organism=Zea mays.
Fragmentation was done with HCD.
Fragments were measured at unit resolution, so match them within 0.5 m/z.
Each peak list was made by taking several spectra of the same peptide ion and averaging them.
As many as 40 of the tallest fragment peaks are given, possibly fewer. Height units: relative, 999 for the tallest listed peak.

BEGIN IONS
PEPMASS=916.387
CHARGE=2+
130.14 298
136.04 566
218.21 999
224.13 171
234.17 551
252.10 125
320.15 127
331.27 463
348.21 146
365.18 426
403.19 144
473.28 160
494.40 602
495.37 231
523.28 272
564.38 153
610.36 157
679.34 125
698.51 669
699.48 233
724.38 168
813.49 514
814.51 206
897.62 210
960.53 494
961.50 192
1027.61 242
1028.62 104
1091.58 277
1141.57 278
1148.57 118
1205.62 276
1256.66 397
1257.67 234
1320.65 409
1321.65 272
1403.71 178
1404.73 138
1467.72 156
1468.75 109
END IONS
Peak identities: 218.21 (y2 +AK); 331.27 (y3 +I); 494.40 (y4 +Y); 698.51 (y6 +GF); 813.49 (y7 +D); 960.53 (y8 +M[Oxidation]); 1091.58 (y9 +M); 1205.62 (y10 +N); 1320.65 (y11 +D); 1467.72 (y12 +F); 365.18 (b3 +SYN); 130.14 (y1-NH3); 348.21 (b3-NH3); 610.36 (b5-NH3); 724.38 (b6-NH3); 136.04 (imm Y); 495.37 (y4 M+1); 699.48 (y6 M+1); 814.51 (y7 M+1); 961.50 (y8 M+1); 1321.65 (y11 M+1); 1468.75 (y12 M+1)
Candidate: SYNFDNMM[Oxidation]DGFYIAK (confidence 0.95)
Matched intensity: 68%
Protein match: Ribulose bisphosphate carboxylase/oxygenase activase, chloroplastic (RCA1, Q9ZT00)
Taxon: Zea mays
Order not fixed by the main ion series: S1-N3, G10-F11, A14-K15